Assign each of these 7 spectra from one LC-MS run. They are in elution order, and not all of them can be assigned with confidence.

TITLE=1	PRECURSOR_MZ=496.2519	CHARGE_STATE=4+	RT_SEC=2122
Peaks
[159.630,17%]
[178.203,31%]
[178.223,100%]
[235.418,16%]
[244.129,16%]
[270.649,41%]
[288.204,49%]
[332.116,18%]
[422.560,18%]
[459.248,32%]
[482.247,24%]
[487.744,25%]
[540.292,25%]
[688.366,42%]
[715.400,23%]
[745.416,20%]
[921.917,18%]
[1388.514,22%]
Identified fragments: 288.20 [y2 +IR], 540.29 [y4 +HD], 270.65 [y4^2+]
Sequences that fit: {"REEK[GG]YEKEVHHDIR": "long shot", "REEKYEK[GG]EVHHDIR": "long shot"}
Same sequence; the site is what is uncertain.
Precursor neutral mass: 1980.978 Da

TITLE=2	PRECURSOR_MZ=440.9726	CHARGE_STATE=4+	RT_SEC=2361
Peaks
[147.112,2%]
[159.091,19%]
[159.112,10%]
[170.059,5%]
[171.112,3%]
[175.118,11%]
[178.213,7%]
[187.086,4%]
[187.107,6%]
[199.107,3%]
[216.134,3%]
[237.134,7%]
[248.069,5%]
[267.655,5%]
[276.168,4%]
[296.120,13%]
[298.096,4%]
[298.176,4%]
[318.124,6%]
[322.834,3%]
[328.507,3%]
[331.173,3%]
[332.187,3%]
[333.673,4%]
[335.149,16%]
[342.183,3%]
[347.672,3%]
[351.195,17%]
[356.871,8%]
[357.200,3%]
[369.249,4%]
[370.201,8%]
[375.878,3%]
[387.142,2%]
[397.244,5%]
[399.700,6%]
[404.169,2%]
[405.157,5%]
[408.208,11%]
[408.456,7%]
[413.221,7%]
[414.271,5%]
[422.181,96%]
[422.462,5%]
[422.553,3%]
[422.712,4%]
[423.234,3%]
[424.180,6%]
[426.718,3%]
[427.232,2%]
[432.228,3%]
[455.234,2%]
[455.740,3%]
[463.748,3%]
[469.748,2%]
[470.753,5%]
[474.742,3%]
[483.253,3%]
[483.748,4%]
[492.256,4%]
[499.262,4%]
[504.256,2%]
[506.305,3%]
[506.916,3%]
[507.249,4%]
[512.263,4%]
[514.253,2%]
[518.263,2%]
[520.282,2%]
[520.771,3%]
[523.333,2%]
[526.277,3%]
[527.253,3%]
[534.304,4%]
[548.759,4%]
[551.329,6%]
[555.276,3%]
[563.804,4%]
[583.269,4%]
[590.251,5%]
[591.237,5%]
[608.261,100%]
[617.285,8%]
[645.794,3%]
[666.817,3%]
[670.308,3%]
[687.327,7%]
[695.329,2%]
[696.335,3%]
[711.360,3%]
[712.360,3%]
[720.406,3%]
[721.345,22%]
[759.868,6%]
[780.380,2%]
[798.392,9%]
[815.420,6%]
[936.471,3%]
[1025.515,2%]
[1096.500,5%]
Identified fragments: 175.12 [y1 +R], 335.15 [y2 +C[Carbamidomethyl]], 422.18 [y3 +S], 608.26 [y4 +W], 721.35 [y5 +I], 216.13 [b2 +KS], 414.27 [b4 +VV], 551.33 [b5 +H], 276.17 [b5^2+], 711.36 [b6 +C[Carbamidomethyl]], 798.39 [b7 +S], 399.70 [b7^2+], 520.77 [b8^2+ +K[GG]], 318.12 [y2-17], 404.17 [y3-18], 405.16 [y3-17], 590.25 [y4-18], 591.24 [y4-17], 296.12 [y4-17^2+], 199.11 [b2-17], 298.18 [b3-17], 397.24 [b4-17], 534.30 [b5-17], 267.66 [b5-17^2+], 347.67 [b6-17^2+], 780.38 [b7-18], 523.33 [a5], 159.11 [internal SV-28], 187.11 [internal SV], 237.13 [internal VH], 248.07 [internal C[Carbamidomethyl]S], 298.10 [internal HC[Carbamidomethyl]], 423.23 [internal SVVH], 159.09 [immonium W]
Sequences that fit: {"KSVVHC[Carbamidomethyl]SK[GG]IWSC[Carbamidomethyl]R": "near certain"}
Modified residues: carbamidomethylation on C6, a diglycine remnant of ubiquitin on K8 and carbamidomethylation on C12 | Formula: C74H121N25O21S2 | Precursor mass error: +0.2 ppm | Precursor neutral mass: 1759.861 Da

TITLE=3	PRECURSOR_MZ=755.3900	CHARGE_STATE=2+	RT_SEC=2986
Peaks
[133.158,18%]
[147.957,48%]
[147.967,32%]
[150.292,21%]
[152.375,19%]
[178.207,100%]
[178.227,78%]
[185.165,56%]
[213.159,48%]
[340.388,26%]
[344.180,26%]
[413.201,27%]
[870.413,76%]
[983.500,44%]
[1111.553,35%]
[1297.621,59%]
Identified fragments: 870.41 [y6], 983.50 [y7 +L], 1111.55 [y8 +Q], 1297.62 [y10 +AD], 213.16 [b2 +IV], 185.17 [a2]
Sequences that fit: {"IVADQLC[Carbamidomethyl]AK[GG]YSK": "toss-up", "IVADQLC[Carbamidomethyl]AKYSK[GG]": "toss-up"}
Same sequence; the site is what is uncertain.
Precursor neutral mass: 1508.765 Da

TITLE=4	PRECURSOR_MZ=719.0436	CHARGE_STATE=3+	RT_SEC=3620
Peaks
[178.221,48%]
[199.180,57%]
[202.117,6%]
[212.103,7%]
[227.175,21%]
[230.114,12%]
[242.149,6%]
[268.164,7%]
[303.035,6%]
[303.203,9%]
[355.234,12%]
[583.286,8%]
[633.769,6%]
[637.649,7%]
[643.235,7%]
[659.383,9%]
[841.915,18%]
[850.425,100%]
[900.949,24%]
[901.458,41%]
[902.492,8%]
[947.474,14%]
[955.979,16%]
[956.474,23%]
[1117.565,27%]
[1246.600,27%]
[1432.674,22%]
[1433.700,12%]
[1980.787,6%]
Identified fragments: 303.20 [y3 +GVK], 659.38 [y5 +NK[GG]], 1117.57 [y9], 1246.60 [y10 +E], 1432.67 [y11 +W], 850.43 [y14^2+ +PGL], 900.95 [y15^2+ +T], 227.18 [b2 +II], 355.23 [b3 +Q], 841.92 [y14-17^2+], 955.98 [y16-18^2+], 956.47 [y16-17^2+], 199.18 [a2], 202.12 [internal QT-28], 212.10 [internal QT-18], 230.11 [internal QT], 242.15 [internal IQ], 268.16 [internal PGL], 583.29 [internal PGLWE], 901.46 [y15^2+ iso1]
Sequences that fit: {"IIQTPGLWESENQNK[GG]GVK": "very likely"}
Modified residues: a diglycine remnant of ubiquitin on K15 | Formula: C94H151N27O31 | Precursor mass error: +0.9 ppm | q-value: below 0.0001 | Precursor neutral mass: 2154.109 Da

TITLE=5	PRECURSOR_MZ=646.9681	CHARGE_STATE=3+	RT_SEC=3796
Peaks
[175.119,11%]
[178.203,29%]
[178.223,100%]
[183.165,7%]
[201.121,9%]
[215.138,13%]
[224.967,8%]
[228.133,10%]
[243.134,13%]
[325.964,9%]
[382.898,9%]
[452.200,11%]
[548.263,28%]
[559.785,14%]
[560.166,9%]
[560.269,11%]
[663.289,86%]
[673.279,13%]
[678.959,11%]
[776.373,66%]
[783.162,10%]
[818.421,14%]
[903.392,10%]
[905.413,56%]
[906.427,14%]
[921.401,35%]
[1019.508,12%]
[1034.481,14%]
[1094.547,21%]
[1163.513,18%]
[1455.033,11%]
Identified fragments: 175.12 [y1 +R], 548.26 [y4 +MNQ], 663.29 [y5 +D], 776.37 [y6 +I], 905.41 [y7 +E], 560.27 [b4], 921.40 [b7 +MTE], 1034.48 [b8 +L], 1163.51 [b9 +E], 903.39 [b7-18], 452.20 [b7-18^2+], 215.14 [internal EL-28], 243.13 [internal EL]
Sequences that fit: {"TDK[GG]TMTELEIDMNQR": "near certain"}
Modified residues: a diglycine remnant of ubiquitin on K3 | Formula: C77H131N23O31S2 | Precursor mass error: +0.1 ppm | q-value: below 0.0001 | Precursor neutral mass: 1937.882 Da

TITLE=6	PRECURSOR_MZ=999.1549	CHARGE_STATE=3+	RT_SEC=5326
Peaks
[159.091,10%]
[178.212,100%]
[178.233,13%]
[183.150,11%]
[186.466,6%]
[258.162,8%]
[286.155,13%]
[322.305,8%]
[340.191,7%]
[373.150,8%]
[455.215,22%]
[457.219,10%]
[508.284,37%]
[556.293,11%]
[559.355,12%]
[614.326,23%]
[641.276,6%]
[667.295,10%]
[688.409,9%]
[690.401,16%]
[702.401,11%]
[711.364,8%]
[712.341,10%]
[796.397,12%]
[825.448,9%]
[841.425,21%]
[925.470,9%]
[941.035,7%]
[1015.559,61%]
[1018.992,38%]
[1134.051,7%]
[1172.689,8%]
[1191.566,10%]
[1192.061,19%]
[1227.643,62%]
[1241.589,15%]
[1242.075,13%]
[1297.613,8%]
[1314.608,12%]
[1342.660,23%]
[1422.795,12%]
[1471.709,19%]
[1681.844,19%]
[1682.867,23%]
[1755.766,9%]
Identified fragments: 559.36 [y4], 690.40 [y5 +M], 1015.56 [y8 +PEV], 508.28 [y8^2+], 1227.64 [y10 +PD], 614.33 [y10^2+], 1342.66 [y11 +D], 1471.71 [y12 +E], 1681.84 [y14 +PI], 841.43 [y14^2+], 286.16 [b2 +VW], 457.22 [b4 +GN], 1314.61 [b12], 1018.99 [y17-17^2+], 796.40 [b8-17], 258.16 [a2], 373.15 [internal WAD], 455.22 [internal DPIE], 667.30 [internal PIEDPD], 159.09 [immonium W]
Sequences that fit: {"VWGNVGTVEWADPIEDPDPEVMAK[GG]VK": "very likely", "VWGNVGTVEWADPIEDPDPEVMAKVK[GG]": "long shot"}
Same sequence; the site is what is uncertain.
Modified residues: a diglycine remnant of ubiquitin on K24 | Formula: C134H203N33O43S | Precursor mass error: -0.2 ppm | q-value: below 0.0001 | Precursor neutral mass: 2994.443 Da

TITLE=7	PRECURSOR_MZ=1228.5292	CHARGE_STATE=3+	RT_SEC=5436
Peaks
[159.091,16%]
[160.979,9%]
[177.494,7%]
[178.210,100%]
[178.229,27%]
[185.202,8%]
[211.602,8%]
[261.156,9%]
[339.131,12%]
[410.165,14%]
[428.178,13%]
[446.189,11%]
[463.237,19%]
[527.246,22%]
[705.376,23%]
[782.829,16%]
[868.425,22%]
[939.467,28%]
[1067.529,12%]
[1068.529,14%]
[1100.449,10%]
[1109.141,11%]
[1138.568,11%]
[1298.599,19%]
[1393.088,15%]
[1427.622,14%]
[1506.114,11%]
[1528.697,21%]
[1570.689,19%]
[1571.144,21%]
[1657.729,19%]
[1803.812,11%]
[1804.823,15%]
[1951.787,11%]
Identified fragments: 261.16 [y2 +NK], 463.24 [y4 +AM], 705.38 [y5 +K[GG]], 868.43 [y6 +Y], 939.47 [y7 +A], 1067.53 [y8 +Q], 1138.57 [y9 +A], 1298.60 [y10 +C[Carbamidomethyl]], 1427.62 [y11 +E], 1528.70 [y12 +T], 1803.81 [y14 +FQ], 446.19 [b5], 428.18 [b5-18], 527.25 [b6-18], 159.09 [immonium W], 1068.53 [y8 iso1], 1804.82 [y14 iso1]
Sequences that fit: {"EGTSAVENLNEMQC[Carbamidomethyl]MWFQTEC[Carbamidomethyl]AQAYK[GG]AMNK": "very likely"}
Modified residues: carbamidomethylation on C14, carbamidomethylation on C21 and a diglycine remnant of ubiquitin on K26 | Formula: C153H235N43O53S5 | Precursor mass error: +1.1 ppm | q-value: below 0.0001 | Precursor neutral mass: 3682.566 Da

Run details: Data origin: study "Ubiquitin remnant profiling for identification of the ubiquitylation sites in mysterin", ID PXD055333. Taxon: Homo sapiens. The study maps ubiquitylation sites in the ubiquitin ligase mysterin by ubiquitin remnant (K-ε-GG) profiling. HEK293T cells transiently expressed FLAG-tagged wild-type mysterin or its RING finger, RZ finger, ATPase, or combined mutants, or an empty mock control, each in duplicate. Conditions of this sample: strain: HEK293T; material: cells; genotype: mysterin wild type overexpression; extract: K-ε-GG ubiquitin remnant peptide enrichment. The enzyme used for digestion was trypsin. Tandem mass spectra were obtained on Orbitrap Fusion Lumos by means of HCD fragmentation.